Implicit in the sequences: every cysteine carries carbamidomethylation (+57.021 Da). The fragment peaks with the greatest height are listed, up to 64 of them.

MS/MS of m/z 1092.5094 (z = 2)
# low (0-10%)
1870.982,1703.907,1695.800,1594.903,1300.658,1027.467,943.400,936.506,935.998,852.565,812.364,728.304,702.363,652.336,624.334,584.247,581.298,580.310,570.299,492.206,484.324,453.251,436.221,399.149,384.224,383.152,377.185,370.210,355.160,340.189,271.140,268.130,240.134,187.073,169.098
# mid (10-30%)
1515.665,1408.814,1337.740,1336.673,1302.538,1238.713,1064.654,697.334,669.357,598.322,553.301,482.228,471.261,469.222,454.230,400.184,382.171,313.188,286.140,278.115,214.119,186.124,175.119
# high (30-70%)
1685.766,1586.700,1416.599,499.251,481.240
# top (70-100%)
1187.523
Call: EGVNVVAVNDPFMDIDYMR (secure)
PTMs: none
Formula: C95H146N24O31S2
Calculated monoisotopic mass: 2183.0027 Da
Intensity explained: 70%
From protein: Glyceraldehyde 3-phosphate dehydrogenase alternative name: imm downregulated 12 (GAP, D7FMT2)
Position in protein: 24-42
Protein's organism: Ectocarpus siliculosus
Precursor neutral mass: 2183.004 Da
Peaks accounted for:
- y9, 1187.523
- y13, 1586.700
- y11, 1416.599
- b5-18, 481.240
- y14, 1685.766
- b5, 499.251
- y12, 1515.665
- y3, 469.222
- b5-17, 482.228
- b4, 400.184
- y5, 697.334
- internal-VN, 214.119
- b4-18, 382.171
- b7, 669.357
- y10, 1302.538
- internal-VNV, 313.188
- y1, 175.119
- b6, 598.322
- b3, 286.140
- internal-VN-28, 186.124
- internal-GVNV, 370.210
- b7-17, 652.336
- y4, 584.247
- b6-17, 581.298
- internal-GVN, 271.140
- b6-18, 580.310
- y6, 812.364
- b4-17, 383.152
- internal-NVVA, 384.224
- b2, 187.073
- b3-18, 268.130
- y7, 943.400

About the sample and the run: The sample is from Ectocarpus siliculosus. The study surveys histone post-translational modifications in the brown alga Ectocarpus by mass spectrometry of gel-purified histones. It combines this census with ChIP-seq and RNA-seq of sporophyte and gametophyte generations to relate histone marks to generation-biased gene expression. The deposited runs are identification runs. Sample details: strain: Ec32; material: histones from isolated nuclei; extract: acid-extracted histones, SDS-PAGE gel band, protease digest. Enzyme: trypsin. Spectra from Q Exactive HF-X, fragmentation method HCD.